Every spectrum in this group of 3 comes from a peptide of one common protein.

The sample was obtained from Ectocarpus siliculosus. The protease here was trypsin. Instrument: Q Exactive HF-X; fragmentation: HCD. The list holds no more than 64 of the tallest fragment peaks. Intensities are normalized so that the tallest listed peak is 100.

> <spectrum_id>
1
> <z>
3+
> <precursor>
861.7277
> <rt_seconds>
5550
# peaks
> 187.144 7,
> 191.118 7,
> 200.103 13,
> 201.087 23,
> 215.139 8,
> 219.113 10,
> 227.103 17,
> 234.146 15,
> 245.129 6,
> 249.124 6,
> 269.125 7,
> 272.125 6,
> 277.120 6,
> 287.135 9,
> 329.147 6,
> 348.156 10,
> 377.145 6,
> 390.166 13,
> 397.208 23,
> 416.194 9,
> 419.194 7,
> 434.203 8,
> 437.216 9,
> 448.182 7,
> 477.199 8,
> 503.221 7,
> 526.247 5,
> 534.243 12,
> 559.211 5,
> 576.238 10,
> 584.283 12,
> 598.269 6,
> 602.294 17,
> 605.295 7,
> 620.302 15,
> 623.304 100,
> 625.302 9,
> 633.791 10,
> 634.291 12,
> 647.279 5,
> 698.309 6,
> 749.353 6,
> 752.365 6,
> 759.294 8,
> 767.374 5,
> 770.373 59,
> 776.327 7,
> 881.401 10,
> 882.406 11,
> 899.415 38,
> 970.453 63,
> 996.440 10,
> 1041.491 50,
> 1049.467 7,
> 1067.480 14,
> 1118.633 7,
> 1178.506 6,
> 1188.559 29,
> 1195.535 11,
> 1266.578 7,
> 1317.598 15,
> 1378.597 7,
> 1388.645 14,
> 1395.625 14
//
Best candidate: AAGSFSVFDNAQAEFAAEFPEYSK
Reliability: 99%
Alternative assignments: none
Assigned peaks: {"y5": 623.304, "y8": 970.453, "y6": 770.373, "y9": 1041.491, "y7": 899.415, "y10": 1188.559, "AE internal": 201.087, "y3": 397.208, "b7-H2O": 602.294, "PE internal": 227.103, "b7": 620.302, "y2": 234.146, "y11": 1317.598, "b14": 1395.625, "b11": 1067.480, "y12": 1388.645, "b3": 200.103, "PEY internal": 390.166, "b12": 1195.535, "b9": 882.406, "y7-H2O": 881.401, "FA internal": 219.113, "b10": 996.440, "AEF internal": 348.156, "b4": 287.135, "b5-H2O": 416.194, "b5": 434.203, "PEYS internal": 477.199, "b4-H2O": 269.125, "b13": 1266.578, "FDNA internal": 448.182, "AEFA internal": 419.194, "b11-H2O": 1049.467, "b6-H2O": 503.221, "FA-CO internal": 191.118, "y5-H2O": 605.295, "b14-NH3": 1378.597, "EF-CO internal": 249.124, "FP internal": 245.129, "FDN internal": 377.145, "b12-NH3": 1178.506, "AAE internal": 272.125, "QAE internal": 329.147, "EF internal": 277.120, "y6-H2O": 752.365, "b8": 767.374, "y4": 526.247}

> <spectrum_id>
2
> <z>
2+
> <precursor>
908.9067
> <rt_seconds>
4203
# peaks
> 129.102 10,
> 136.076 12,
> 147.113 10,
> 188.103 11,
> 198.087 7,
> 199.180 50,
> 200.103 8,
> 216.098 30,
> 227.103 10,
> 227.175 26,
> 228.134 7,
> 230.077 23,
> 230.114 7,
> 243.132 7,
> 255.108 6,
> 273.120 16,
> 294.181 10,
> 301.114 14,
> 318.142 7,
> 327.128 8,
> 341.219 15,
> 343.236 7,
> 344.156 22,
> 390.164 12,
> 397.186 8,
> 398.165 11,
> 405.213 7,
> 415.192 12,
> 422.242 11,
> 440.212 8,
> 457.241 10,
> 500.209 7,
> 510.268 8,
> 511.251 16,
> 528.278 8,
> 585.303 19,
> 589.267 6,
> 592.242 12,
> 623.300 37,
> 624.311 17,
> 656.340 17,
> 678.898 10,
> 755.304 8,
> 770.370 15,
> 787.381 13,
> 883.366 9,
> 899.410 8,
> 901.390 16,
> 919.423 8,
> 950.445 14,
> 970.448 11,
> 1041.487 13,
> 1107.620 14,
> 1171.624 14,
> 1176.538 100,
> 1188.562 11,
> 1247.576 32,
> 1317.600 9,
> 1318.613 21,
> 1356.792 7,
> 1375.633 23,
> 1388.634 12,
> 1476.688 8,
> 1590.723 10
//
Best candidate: DNAQAEFAAEFPEYSK
Reliability: 99%
Alternative assignments: none
Assigned peaks: {"y5": 623.300, "b2": 230.077, "a3": 273.120, "y6": 770.370, "b3": 301.114, "y9": 1041.487, "y12": 1388.634, "PEY internal": 390.164, "imm(Y)": 136.076, "y8": 970.448, "y10": 1188.562, "y1": 147.113, "y1-H2O": 129.102, "y11": 1317.600, "y7": 899.410, "b5": 500.209}

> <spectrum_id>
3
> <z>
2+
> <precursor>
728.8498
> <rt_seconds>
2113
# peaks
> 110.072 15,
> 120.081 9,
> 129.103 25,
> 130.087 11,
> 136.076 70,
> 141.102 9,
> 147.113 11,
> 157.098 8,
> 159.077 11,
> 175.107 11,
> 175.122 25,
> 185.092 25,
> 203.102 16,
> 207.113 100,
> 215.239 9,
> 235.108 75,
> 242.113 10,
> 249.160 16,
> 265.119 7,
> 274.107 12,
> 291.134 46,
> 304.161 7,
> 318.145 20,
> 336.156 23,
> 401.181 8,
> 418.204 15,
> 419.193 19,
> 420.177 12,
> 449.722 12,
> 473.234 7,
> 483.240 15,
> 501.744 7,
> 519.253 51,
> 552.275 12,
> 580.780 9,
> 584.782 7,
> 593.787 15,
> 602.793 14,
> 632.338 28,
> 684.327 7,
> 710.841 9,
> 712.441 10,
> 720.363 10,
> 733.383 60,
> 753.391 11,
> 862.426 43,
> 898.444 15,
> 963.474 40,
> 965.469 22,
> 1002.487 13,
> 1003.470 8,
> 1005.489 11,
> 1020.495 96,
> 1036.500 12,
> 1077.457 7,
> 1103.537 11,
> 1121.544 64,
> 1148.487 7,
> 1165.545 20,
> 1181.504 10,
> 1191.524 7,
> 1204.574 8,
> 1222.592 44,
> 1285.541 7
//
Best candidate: AYTTGTETITNER
Reliability: 99%
Alternative assignments: none
Assigned peaks: {"a2": 207.113, "y9": 1020.495, "b2": 235.108, "imm(Y)": 136.076, "y10": 1121.544, "y6": 733.383, "y4": 519.253, "y11": 1222.592, "y7": 862.426, "y8": 963.474, "y5": 632.338, "TT-H2O internal": 185.092, "y1": 175.122, "b3": 336.156, "b3-H2O": 318.145, "b4-H2O": 419.193, "TT internal": 203.102, "y3": 418.204, "y11-H2O^2": 602.793, "y9-H2O": 1002.487, "y10-H2O^2": 552.275, "y10-H2O": 1103.537, "TG internal": 159.077, "TT-CO internal": 175.107, "y11-H2O": 1204.574, "y9-NH3": 1003.470, "y3-NH3": 401.181, "y12-H2O^2": 684.327, "YT internal": 265.119, "y2": 304.161, "y8-H2O^2": 473.234, "y9-H2O^2": 501.744}

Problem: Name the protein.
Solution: CAB/ELIP/HLIP superfamily of protein (Esi_0256_0036, D7FTS3).

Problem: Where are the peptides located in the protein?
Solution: AAGSFSVFDNAQAEFAAEFPEYSK (46-69), DNAQAEFAAEFPEYSK (54-69), AYTTGTETITNER (121-133).

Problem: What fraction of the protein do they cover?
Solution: 16% (37 of 228 residues).